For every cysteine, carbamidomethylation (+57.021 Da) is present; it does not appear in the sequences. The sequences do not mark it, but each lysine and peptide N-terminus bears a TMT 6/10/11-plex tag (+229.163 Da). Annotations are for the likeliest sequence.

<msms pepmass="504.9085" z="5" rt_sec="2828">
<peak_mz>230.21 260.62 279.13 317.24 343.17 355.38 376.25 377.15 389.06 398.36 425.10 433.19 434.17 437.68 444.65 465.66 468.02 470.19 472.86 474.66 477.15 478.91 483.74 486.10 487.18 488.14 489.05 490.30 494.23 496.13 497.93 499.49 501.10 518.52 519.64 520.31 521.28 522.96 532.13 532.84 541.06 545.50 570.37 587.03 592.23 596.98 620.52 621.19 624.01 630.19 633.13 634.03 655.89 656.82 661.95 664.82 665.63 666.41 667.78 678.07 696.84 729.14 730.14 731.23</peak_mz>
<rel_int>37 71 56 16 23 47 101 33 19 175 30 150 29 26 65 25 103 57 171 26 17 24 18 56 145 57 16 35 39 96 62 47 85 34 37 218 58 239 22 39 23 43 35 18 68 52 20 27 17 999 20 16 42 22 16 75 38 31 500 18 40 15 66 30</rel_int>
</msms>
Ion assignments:
b1: 343.17
y1: 376.25
y1 13C: 377.15
y2: 433.19
y2 13C: 434.17
b4++: 468.02
y3: 520.31
y3 13C: 521.28
b12+++: 630.19
b13+++: 667.78
Sequence: LKPHEEPLRSEILSGK
Confidence: 99%
Alternative assignments: none
PTMs: only the fixed ones | Formula: C105[13C]12H197N26[15N]3O31 | Monoisotopic mass: 2519.5044 Da | Intensity explained: 46% | Cleavages seen: 6 of 15 | Species: Mus musculus | Measured neutral mass: 2519.506 Da

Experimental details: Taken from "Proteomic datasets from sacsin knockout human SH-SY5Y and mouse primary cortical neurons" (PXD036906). The biological source of the sample is Mus musculus. Protease: trypsin. Fragmentation = CID. Expect fragment mass errors of up to 0.5 m/z.